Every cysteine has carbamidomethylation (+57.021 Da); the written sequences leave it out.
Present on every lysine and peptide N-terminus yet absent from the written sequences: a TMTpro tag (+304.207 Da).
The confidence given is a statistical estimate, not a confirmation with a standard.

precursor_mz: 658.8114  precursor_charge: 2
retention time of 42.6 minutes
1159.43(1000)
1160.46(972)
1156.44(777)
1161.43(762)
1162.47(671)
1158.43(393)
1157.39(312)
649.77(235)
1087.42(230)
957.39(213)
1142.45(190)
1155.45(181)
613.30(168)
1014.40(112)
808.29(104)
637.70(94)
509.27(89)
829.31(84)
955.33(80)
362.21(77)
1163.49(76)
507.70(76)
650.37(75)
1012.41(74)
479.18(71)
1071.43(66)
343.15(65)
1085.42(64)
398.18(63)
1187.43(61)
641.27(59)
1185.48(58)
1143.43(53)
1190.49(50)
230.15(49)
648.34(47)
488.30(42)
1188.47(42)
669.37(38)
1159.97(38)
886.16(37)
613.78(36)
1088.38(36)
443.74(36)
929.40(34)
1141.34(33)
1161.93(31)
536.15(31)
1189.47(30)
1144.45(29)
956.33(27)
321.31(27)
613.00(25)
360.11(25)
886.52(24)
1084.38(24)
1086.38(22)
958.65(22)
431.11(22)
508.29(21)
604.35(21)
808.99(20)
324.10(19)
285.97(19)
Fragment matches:
mz,ion
360.11,y4
431.11,y5 +A
488.30,y6 +G
648.34,y7 +C
808.29,y8 +C
955.33,y9 +F
362.21,b1 +G
509.27,b2 +F
669.37,b3 +C
829.31,b4 +C
957.39,b6 +GA
1014.40,b7 +G
1071.43,b8 +G
1142.45,b9 +A
343.15,y4-NH3
641.27,a3
929.40,a6
649.77,p-H2O++
956.33,y9 M+1
1143.43,b9 M+1
Match: GFCCGAGGAR
P(correct): 0.90
Other candidates: -
Modified residues: only the fixed ones
Molecular formula: C47[13C]7H86N16[15N]2O16S2
Theoretical neutral mass: 1315.6086 Da
Explained intensity: 19%
Bonds covered: 9 of 9
Precursor neutral mass: 1315.608 Da
Order not fixed by the main ion series: none

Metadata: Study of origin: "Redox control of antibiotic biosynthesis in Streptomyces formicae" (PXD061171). Organism of origin: Streptomyces formicae. Protease for the digest: trypsin. Spectra were acquired by CID fragmentation; the instrument was Orbitrap Eclipse. Expect fragment mass errors of up to 0.5 m/z.